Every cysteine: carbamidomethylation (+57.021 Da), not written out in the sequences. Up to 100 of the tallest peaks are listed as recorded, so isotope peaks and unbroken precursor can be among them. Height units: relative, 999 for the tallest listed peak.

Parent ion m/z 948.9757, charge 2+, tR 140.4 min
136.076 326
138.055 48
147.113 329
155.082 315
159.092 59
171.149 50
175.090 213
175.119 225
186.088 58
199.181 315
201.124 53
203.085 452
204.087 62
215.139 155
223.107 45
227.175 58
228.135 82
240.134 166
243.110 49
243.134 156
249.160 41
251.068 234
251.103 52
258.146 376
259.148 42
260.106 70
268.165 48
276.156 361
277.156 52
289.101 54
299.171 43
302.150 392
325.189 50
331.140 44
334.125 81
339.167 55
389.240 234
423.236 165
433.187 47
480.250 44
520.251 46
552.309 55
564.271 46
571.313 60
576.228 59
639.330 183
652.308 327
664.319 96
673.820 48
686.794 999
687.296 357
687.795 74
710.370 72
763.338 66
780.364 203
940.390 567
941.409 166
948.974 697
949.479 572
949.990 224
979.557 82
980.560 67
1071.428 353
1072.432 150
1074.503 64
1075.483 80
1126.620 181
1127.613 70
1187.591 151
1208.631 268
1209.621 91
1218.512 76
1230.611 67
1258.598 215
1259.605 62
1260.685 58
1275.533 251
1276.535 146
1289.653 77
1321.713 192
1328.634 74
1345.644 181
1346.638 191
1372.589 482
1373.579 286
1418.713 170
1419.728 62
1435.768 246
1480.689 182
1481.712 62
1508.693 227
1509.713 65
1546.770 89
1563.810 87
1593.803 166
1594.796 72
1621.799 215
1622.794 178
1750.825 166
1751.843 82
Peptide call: MAMQNLNDRLASYLEK, probability 99%
Formula: C80H133N23O26S2
Monoisotopic mass: 1895.9234 Da
Cleavages seen: 13 of 15
Organism: Homo sapiens
Order taken from the database: M1-A2, N7-D8
Assignments: imm(Y) = 136.076; y1 = 147.113; a2 = 175.090; b2 = 203.085; b2+i = 204.087; y2-H2O = 258.146; y2-H2O+i = 259.148; y2 = 276.156; y2+i = 277.156; b3 = 334.125; y3 = 389.240; y4 = 552.309; b5 = 576.228; y5 = 639.330; b12-H2O^2 = 664.319; y6 = 710.370; parent^2 = 948.974; parent^2+i = 949.479; y8 = 979.557; y8+i = 980.560; b9 = 1074.503; y10 = 1208.631; a11 = 1230.611; b11 = 1258.598; b11+i = 1259.605; y11 = 1321.713; b12-NH3 = 1328.634; b12 = 1345.644; b12+i = 1346.638; y12-NH3 = 1418.713; y12-NH3+i = 1419.728; y12 = 1435.768; b13 = 1508.693; y13-NH3 = 1546.770; y13 = 1563.810; b14 = 1621.799; b14+i = 1622.794; b15 = 1750.825; b15+i = 1751.843

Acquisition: This one is from Homo sapiens. The sample: material: colon mucosa biopsy; clinical group: rheumatoid arthritis, gastrointestinal healthy; method: label-free LC-MS/MS, Q Exactive Plus, positive DDA. The proteins underwent trypsin digestion. Fragmentation method: HCD.